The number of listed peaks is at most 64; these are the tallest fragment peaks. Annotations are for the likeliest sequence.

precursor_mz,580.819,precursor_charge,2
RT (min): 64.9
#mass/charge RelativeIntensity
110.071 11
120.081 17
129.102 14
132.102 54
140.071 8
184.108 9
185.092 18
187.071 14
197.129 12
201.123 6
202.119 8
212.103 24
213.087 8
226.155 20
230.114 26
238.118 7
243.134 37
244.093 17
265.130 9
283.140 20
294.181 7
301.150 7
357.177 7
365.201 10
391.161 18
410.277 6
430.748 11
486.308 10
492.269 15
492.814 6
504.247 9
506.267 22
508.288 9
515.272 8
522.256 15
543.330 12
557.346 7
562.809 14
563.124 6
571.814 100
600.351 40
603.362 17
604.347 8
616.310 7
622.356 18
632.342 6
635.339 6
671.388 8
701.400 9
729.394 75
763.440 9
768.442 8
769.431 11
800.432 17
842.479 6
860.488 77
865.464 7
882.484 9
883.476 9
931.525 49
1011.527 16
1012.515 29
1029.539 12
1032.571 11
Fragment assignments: {"132.10": "y1", "522.26": "y5", "635.34": "y6", "763.44": "y7", "860.49": "y8", "430.75": "y8++", "931.53": "y9", "1032.57": "y10", "230.11": "b2", "301.15": "b3", "1029.54": "b10", "515.27": "b10++", "243.13": "y2-H2O", "357.18": "y4-H2O", "504.25": "y5-H2O", "842.48": "y8-H2O", "212.10": "b2-H2O", "213.09": "b2-NH3", "283.14": "b3-H2O", "508.29": "b5-H2O", "622.36": "b6-NH3", "768.44": "b7-H2O", "769.43": "b7-NH3", "882.48": "b9-H2O", "883.48": "b9-NH3", "1011.53": "b10-H2O", "1012.52": "b10-NH3", "506.27": "b10-H2O++", "202.12": "a2", "571.81": "p-H2O++", "187.07": "int. GE", "226.16": "int. PK", "244.09": "int. GGE", "391.16": "int. FGGE", "410.28": "int. APKI", "486.31": "int. PKIF", "543.33": "int. PKIFG", "600.35": "int. PKIFGG", "120.08": "Imm-F"}
What it could be:
  QTAPKIFGGEI 0.99
PTMs: none
Chemical formula: C53H85N13O16
Bond coverage: 7 of 10
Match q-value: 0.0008
Protein's organism: Homo sapiens
Stretches of unproven order: F7-E10

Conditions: Source species: Homo sapiens. Experimental condition: extract: HLA-I bound peptides (immunoprecipitation). The analysis was done without digesting the sample with a protease. Instrument: Orbitrap Fusion Lumos; fragmentation: HCD.